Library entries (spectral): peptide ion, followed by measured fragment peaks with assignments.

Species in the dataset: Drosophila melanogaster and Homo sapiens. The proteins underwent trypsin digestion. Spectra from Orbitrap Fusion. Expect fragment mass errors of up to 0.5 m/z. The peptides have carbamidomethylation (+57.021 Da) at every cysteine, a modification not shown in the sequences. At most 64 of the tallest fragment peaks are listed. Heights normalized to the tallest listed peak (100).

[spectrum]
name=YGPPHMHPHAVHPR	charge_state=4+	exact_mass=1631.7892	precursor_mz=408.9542
110.21 (17)
127.06 (26)
129.08 (57)
130.11 (14)
136.03 (100) <Y immonium>
137.02 (6)
147.01 (17)
147.97 (6)
155.07 (9)
166.00 (7)
175.08 (18) <y1>
193.07 (10) <a2>
209.04 (8)
221.04 (10) <b2>
226.19 (8)
235.12 (34)
236.07 (8)
241.13 (10)
244.13 (7)
255.13 (7)
266.05 (9)
269.14 (17)
272.00 (21) <y2 or y7+++>
276.06 (7)
297.16 (9)
307.03 (8)
308.11 (7)
354.15 (6)
355.22 (8)
358.76 (16) <y6++>
363.96 (12)
381.65 (7)
388.11 (13)
403.43 (10)
404.70 (9) <precursor-H2O++++>
406.91 (20) <y10+++ or y7++>
425.18 (8)
427.16 (6)
434.21 (9)
440.03 (7)
444.06 (7)
455.59 (8)
464.26 (7)
466.79 (13)
472.71 (7)
474.93 (11)
475.86 (7)
502.23 (6)
503.16 (12)
505.20 (8)
506.22 (6)
508.10 (9)
528.38 (9)
542.29 (8)
579.34 (18) <y5>
581.65 (7)
600.29 (7)
609.90 (12) <y10++>
658.48 (17) <y11++>
716.34 (11) <y6>
813.31 (25) <y7>
814.28 (12) <y7 iso1>
950.42 (6) <y8>
1081.43 (6) <y9>
Assignment confidence: almost certain, 99%

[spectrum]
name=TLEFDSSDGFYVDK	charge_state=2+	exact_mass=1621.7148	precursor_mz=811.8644
120.13 (26) <F immonium>
129.08 (40) <y1-H2O>
130.08 (20)
136.04 (30) <Y immonium>
147.09 (16) <y1>
159.01 (15)
171.14 (11)
175.09 (18)
187.12 (100) <a2>
188.11 (12)
199.12 (27)
200.10 (13)
201.12 (12)
215.11 (52) <b2>
226.16 (13)
227.12 (18)
229.14 (11)
231.07 (11)
235.10 (12)
244.17 (15)
249.05 (17)
258.15 (10)
262.09 (17) <y2>
312.10 (9)
344.13 (21) <b3>
355.11 (9)
361.19 (11) <y3>
439.11 (10)
448.15 (32)
524.25 (18) <y4>
546.11 (10)
566.16 (9)
610.43 (10)
612.25 (11)
613.20 (17)
639.19 (17)
640.26 (19) <y11++>
641.27 (10)
675.25 (12) <b6-H2O>
676.17 (21)
677.20 (12)
718.16 (27)
719.26 (19)
728.36 (13) <y6>
729.27 (10)
730.27 (17)
741.12 (10)
752.37 (17)
753.30 (10)
779.45 (9)
802.56 (15)
858.85 (9)
873.29 (12)
874.31 (10)
883.39 (12)
930.33 (10) <y8>
931.33 (10)
977.34 (10)
981.39 (13)
982.49 (11)
1017.37 (18) <y9>
1114.48 (11)
1132.39 (16) <y10>
1279.53 (9) <y11>
Assignment confidence: almost certain, 99%

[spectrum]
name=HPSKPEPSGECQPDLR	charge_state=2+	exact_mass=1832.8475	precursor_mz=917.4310
129.06 (27)
175.09 (14) <y1>
187.12 (14)
215.14 (20)
226.12 (17)
235.10 (41) <b2>
236.06 (9)
243.09 (10)
274.05 (9)
288.15 (29) <y2>
298.17 (7)
303.92 (7)
313.09 (8)
316.08 (8)
327.06 (8)
343.93 (15)
432.03 (8)
441.96 (5)
489.40 (11)
540.12 (7)
555.39 (7)
558.18 (6)
579.54 (8)
584.06 (6)
599.82 (6)
639.35 (9)
655.26 (6)
691.43 (8)
693.69 (13)
702.75 (14)
746.01 (8)
753.04 (6)
756.95 (7) <y13++>
757.70 (5)
773.07 (7)
787.87 (10)
790.80 (6)
800.46 (22) <y14++>
802.12 (8)
810.33 (19)
811.17 (12)
819.79 (9)
824.03 (7)
827.23 (11)
849.15 (42) <y15++>
850.09 (6)
853.03 (7)
861.29 (7)
869.24 (17)
899.03 (8)
899.73 (6)
901.04 (10)
903.53 (6)
907.64 (9)
908.57 (100) <precursor-H2O++>
909.23 (70) <precursor-NH3++>
952.64 (7)
1007.39 (13)
1008.36 (7)
1041.53 (6)
1158.32 (13)
1159.35 (7)
1276.45 (28)
1277.43 (17)
Assignment confidence: almost certain, 99%

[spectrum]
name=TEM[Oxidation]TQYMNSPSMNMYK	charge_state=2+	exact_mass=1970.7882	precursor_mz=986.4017
129.13 (22)
129.99 (17)
136.08 (13) <Y immonium>
147.09 (22) <y1>
185.04 (12)
203.06 (24) <a2>
213.07 (15) <b2-H2O>
221.15 (14)
230.06 (19)
231.04 (70) <b2>
249.09 (27)
292.10 (15) <y2-H2O>
310.19 (55) <y2>
314.06 (13)
315.89 (12)
333.13 (14)
342.03 (17)
359.09 (19)
360.07 (16)
377.11 (36)
378.06 (49) <b3>
378.99 (14) <b3 iso1>
388.09 (11)
406.04 (15)
430.13 (12)
441.12 (38) <y3>
461.06 (25) <b4-H2O>
462.08 (12)
479.14 (25) <b4>
496.22 (30)
505.07 (11)
538.14 (11) <y4-NH3>
555.25 (40) <y4>
556.12 (16) <y4 iso1>
561.12 (13)
589.17 (29) <b5-H2O>
590.12 (15)
607.13 (27) <b5>
608.05 (11) <b5 iso1>
669.25 (11) <y5-NH3>
670.23 (12)
686.21 (14) <y5>
688.19 (13)
689.14 (14)
708.19 (14)
724.23 (11)
734.48 (11)
752.13 (17) <b6-H2O>
770.19 (27) <b6>
773.26 (11) <y6>
853.34 (22) <y7-NH3>
870.25 (100) <y7>
871.29 (62) <y7 iso1>
872.27 (18)
957.29 (65) <y8>
958.30 (47) <y8 iso1>
959.34 (12)
1054.32 (17) <y9-NH3>
1071.33 (54) <y9>
1072.38 (31) <y9 iso1>
1073.38 (21)
1202.36 (37) <y10>
1203.37 (28) <y10 iso1>
1365.53 (17) <y11>
Assignment confidence: almost certain, 99%